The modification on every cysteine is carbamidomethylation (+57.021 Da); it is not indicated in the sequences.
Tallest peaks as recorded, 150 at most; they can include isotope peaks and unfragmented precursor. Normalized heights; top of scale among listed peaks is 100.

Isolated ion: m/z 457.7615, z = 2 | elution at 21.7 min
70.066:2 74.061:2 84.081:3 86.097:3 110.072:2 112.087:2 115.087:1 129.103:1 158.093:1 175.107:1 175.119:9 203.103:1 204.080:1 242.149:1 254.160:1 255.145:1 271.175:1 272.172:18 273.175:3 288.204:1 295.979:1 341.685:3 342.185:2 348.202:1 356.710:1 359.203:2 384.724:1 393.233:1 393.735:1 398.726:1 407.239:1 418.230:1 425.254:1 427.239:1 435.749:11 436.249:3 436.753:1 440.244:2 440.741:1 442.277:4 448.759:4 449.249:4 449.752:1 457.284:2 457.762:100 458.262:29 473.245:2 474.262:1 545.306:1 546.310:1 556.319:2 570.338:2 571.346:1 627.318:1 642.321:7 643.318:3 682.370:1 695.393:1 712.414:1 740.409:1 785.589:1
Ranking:
1. TTRNPGLR (0.99)
Modified residues: none; Chemical formula: C37H67N15O12; Monoisotopic mass: 913.5094 Da; Error: -1.0 ppm; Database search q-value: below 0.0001; Neutral mass: 913.508 Da
What each peak is:
70.07 imm P
74.06 a1
86.10 imm L/I
112.09 imm R-NH3
158.09 y1-NH3
175.11 a2
175.12 y1
203.10 b2
271.18 y2-NH3
288.20 y2
348.20 y6-NH3^2
356.71 y6^2
359.20 b3
398.73 y7-NH3^2
407.24 y7^2
425.25 y4-NH3
442.28 y4
448.76 precursor-H2O^2
449.25 precursor-NH3^2
449.75 precursor-NH3^2 isotope
457.76 precursor^2
458.26 precursor^2 isotope
473.25 b4
556.32 y5
627.32 b6
695.39 y6-NH3
712.41 y6
740.41 b7

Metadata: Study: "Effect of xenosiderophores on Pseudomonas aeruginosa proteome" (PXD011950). The sample was taken from Pseudomonas aeruginosa PAO1. Sample details: strain: PAO1; material: cell lysate; medium: iron-starvation medium. For digestion, trypsin was used. Spectra were acquired on Q Exactive.